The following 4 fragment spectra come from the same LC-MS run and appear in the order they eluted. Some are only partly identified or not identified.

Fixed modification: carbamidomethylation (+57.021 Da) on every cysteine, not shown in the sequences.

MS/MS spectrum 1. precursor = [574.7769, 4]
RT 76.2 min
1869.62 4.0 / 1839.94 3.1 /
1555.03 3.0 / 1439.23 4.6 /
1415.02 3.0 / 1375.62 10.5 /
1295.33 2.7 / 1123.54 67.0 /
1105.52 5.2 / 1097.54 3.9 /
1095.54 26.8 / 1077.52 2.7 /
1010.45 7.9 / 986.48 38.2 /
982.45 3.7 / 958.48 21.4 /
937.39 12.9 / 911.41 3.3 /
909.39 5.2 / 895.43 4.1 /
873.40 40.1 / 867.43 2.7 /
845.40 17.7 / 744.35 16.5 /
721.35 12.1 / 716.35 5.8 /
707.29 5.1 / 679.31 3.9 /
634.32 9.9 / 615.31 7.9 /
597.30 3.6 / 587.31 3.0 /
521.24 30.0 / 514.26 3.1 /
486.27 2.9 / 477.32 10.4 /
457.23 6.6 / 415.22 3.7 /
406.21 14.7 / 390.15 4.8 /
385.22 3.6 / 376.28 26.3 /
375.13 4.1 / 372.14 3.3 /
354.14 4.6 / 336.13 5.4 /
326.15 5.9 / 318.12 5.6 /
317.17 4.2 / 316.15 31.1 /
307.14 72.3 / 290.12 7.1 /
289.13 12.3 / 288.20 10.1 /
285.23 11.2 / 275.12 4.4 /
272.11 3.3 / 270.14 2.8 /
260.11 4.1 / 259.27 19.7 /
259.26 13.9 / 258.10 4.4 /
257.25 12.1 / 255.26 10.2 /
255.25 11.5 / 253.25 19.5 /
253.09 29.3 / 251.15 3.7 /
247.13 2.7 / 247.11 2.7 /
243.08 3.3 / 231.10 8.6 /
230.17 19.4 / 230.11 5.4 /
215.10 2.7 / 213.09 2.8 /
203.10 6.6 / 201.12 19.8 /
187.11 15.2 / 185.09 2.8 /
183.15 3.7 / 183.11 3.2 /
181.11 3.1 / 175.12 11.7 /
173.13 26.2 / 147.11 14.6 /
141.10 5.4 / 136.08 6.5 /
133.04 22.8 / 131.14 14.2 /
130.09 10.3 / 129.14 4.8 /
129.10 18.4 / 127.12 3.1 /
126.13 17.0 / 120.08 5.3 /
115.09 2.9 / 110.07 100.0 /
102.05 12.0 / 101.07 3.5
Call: LDRETEELHHDTVSLDVCK
P(correct): 0.99
Next best: none found
Mods: only the fixed ones
Monoisotopic mass: 2295.0801 Da
Source protein: Putative transcription factor (MGAL_10B005941, A0A8B6G567)
Peak assignments: 102.05 = E immonium, 110.07 = H immonium, 129.10 = y1-H2O, 130.09 = y1-NH3, 133.04 = C(cam) immonium, 147.11 = y1, 187.11 = int(VS), 201.12 = a2, 203.10 = int(ET-CO), 213.09 = int(ET-H2O), 215.10 = int(DV), 231.10 = int(ET), 247.13 = int(HH-CO), 251.15 = int(LH), 253.09 = int(HD), 260.11 = int(VC), 275.12 = int(HH), 289.13 = y2-H2O, 290.12 = y2-NH3, 307.14 = y2, 316.15 = int(DTV), 336.13 = int(HDT-H2O), 354.14 = int(HDT), 375.13 = int(DVC), 385.22 = b3, 390.15 = int(HHD), 406.21 = y3, 415.22 = int(VSLD), 486.27 = a4, 514.26 = b4, 521.24 = y4, 587.31 = a5, 597.30 = b5-H2O, 615.31 = b5, 634.32 = y5, 679.31 = b11-H2O^2, 716.35 = a6, 721.35 = y6, 744.35 = b6, 845.40 = a7, 873.40 = b7, 958.48 = a8, 986.48 = b8, 1095.54 = a9, 1105.52 = b9-H2O, 1123.54 = b9, 1375.62 = b11

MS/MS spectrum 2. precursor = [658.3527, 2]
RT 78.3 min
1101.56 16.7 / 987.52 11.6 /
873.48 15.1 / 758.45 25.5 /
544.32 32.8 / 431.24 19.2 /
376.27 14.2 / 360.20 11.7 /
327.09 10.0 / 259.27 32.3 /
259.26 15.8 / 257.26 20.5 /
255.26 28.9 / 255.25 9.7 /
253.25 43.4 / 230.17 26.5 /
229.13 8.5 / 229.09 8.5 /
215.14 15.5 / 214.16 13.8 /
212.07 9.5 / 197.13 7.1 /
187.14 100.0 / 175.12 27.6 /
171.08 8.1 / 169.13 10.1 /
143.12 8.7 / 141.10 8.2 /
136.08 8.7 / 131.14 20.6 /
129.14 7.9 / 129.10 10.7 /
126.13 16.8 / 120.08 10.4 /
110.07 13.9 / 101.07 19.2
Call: TLNNDTIIANAR
P(correct): 0.99
Next best: none found
Mods: none
Monoisotopic mass: 1314.6892 Da
Source protein: Glucosamine-6-phosphate isomerase (MGAL_10B021220, A0A8B6CYQ8)
Peak assignments: 175.12 = y1, 187.14 = a2, 197.13 = b2-H2O, 215.14 = b2, 229.09 = int(NN), 229.13 = y2-NH3, 360.20 = y3, 431.24 = y4, 544.32 = y5, 758.45 = y7, 873.48 = y8, 987.52 = y9, 1101.56 = y10

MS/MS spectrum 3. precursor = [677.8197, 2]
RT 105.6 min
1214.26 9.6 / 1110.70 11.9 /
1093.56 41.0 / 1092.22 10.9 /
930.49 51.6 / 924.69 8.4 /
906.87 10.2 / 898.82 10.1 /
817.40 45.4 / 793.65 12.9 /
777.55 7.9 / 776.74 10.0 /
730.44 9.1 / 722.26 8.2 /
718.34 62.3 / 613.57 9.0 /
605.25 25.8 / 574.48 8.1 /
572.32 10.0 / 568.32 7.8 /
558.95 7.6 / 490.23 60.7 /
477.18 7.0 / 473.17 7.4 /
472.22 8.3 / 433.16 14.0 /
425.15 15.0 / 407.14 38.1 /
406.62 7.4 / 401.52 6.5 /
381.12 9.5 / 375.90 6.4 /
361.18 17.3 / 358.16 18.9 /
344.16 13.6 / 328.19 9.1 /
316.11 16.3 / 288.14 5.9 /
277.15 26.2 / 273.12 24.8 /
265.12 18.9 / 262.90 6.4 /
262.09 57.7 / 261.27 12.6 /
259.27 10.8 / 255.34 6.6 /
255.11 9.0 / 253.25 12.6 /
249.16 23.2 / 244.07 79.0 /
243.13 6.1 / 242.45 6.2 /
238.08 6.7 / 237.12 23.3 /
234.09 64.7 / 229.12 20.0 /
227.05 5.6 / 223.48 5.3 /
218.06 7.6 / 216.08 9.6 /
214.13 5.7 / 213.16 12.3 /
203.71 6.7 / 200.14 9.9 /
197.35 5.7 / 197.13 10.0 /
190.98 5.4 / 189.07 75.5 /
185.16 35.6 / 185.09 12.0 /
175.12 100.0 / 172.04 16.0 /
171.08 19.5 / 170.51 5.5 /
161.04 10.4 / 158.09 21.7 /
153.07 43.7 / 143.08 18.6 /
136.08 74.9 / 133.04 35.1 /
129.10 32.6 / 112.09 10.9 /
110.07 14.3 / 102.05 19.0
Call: CTYLVLDEADR
P(correct): 0.75
Next best: CTYIVLDEADR (0.20)
Peak assignments for the leading candidate: 102.05 = E immonium, 112.09 = R-NH3 immonium, 133.04 = a1, 136.08 = Y immonium, 158.09 = y1-NH3, 175.12 = y1, 185.16 = int(LV-CO), 213.16 = int(LV), 229.12 = int(LD), 234.09 = a2, 237.12 = int(TY-CO), 244.07 = b2-H2O, 249.16 = int(YL-CO), 262.09 = b2, 265.12 = int(TY), 273.12 = y2-NH3, 277.15 = int(YL), 316.11 = int(DEA), 328.19 = int(VLD), 344.16 = y3-NH3, 358.16 = int(LDE), 361.18 = y3, 407.14 = b3-H2O, 425.15 = b3, 472.22 = y4-H2O, 490.23 = y4, 605.25 = y5, 718.34 = y6, 817.40 = y7, 930.49 = y8, 1093.56 = y9

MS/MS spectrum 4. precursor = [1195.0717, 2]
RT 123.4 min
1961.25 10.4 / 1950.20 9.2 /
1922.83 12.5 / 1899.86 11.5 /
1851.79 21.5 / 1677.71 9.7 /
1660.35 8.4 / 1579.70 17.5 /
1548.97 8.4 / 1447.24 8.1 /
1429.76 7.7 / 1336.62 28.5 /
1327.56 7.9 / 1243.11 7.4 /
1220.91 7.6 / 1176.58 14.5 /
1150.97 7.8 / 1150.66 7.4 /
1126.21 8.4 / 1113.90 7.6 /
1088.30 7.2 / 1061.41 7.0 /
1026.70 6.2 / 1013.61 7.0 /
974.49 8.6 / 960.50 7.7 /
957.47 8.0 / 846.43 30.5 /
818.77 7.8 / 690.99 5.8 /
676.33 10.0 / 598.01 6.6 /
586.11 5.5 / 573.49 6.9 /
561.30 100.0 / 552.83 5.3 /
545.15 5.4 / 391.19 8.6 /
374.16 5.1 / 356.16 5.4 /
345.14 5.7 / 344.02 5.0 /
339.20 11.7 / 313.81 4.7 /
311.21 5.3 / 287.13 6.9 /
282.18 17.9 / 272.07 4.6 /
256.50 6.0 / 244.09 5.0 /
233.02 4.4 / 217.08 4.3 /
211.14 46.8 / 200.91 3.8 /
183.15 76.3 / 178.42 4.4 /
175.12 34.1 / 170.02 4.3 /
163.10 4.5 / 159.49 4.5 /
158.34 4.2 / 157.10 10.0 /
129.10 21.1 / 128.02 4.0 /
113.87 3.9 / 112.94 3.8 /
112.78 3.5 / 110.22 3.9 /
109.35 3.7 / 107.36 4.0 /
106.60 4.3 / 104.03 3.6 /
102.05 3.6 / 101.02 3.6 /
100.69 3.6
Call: GVVPLAGTDNECTTQGLDGLSER
P(correct): 0.90
Next best: none found
Mods: only the fixed ones
Monoisotopic mass: 2388.1227 Da
Peak assignments: 102.05 = E immonium, 129.10 = a2, 157.10 = b2, 175.12 = y1, 282.18 = int(PLA), 287.13 = y2-NH3, 339.20 = int(PLAG), 345.14 = int(AGTD), 374.16 = y3-NH3, 391.19 = y3, 561.30 = y5, 676.33 = y6, 846.43 = y8, 957.47 = y9-NH3, 974.49 = y9, 1176.58 = y11, 1336.62 = y12, 1579.70 = y14, 1677.71 = y15-NH3

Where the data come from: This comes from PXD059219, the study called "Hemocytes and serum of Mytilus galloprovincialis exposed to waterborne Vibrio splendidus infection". The sample analysed here came from Mytilus galloprovincialis. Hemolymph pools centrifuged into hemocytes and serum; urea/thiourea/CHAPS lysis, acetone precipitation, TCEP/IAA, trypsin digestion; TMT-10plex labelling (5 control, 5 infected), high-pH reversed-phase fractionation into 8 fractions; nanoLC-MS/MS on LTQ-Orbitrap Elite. Recorded for this sample: run type: fraction series; material: hemocytes; tmt mix: 5 control and 5 Vibrio splendidus infected pools; fraction: high pH fraction 1. The enzyme used for digestion was trypsin. The measurements were made on LTQ Orbitrap Elite.